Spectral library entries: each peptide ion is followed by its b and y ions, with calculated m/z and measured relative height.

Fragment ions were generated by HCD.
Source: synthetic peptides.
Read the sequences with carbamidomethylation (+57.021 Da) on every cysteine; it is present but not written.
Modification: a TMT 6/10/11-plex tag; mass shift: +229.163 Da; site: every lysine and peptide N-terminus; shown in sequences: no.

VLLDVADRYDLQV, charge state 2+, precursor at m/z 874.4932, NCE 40
329.239[1.00] <b1>
670.434[0.90] <b4>
442.323[0.51] <b2>
793.420[0.51] <y6>
695.382[0.46] <b10++>
1078.553[0.36] <y9>
769.502[0.31] <b5>
979.484[0.25] <y8>
555.407[0.18] <b3>
955.566[0.18] <b7>
1419.748[0.18] <y12>
840.539[0.17] <b6>
1193.580[0.13] <y10>
1306.664[0.11] <y11>
556.337[0.06] <b8++>
246.145[0.04] <y2>
118.086[0.03] <y1>

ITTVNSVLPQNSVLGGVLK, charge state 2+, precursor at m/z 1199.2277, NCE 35
1340.810[1.00] <y11>
1057.646[0.91] <b8>
944.561[0.65] <b7>
845.493[0.48] <b6>
702.471[0.44] <y5>
376.276[0.36] <y1>
815.555[0.32] <y6>
545.350[0.30] <b3>
644.418[0.29] <b4>
758.461[0.29] <b5>
489.360[0.28] <y2>
343.254[0.26] <b1>
1453.894[0.23] <y12>
645.450[0.18] <y4>
444.302[0.17] <b2>
1001.656[0.12] <y8>
1115.699[0.11] <y9>
914.624[0.09] <y7>
588.428[0.08] <y3>
1754.037[0.08] <y15>
1639.994[0.06] <y14>
1243.757[0.05] <y10>
1552.962[0.05] <y13>
1282.757[0.04] <b10>
1396.800[0.03] <b11>
1483.832[0.03] <b12>
1582.900[0.03] <b13>
1695.984[0.03] <b14>
670.909[0.02] <y11++>
1853.106[0.02] <y16>
1909.096[0.02] <b17>
1154.698[0.01] <b9>
1753.006[0.01] <b15>
1810.027[0.01] <b16>
1954.153[0.01] <y17>

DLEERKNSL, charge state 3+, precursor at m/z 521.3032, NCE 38
488.293[1.00] <y6++>
587.324[0.64] <b3>
609.356[0.43] <y8++>
345.197[0.27] <b1>
458.281[0.26] <b2>
423.772[0.15] <y5++>
716.366[0.15] <b4>
552.814[0.10] <y7++>
690.435[0.10] <y4>
219.134[0.08] <y2>
436.737[0.07] <b5++>
132.102[0.04] <y1>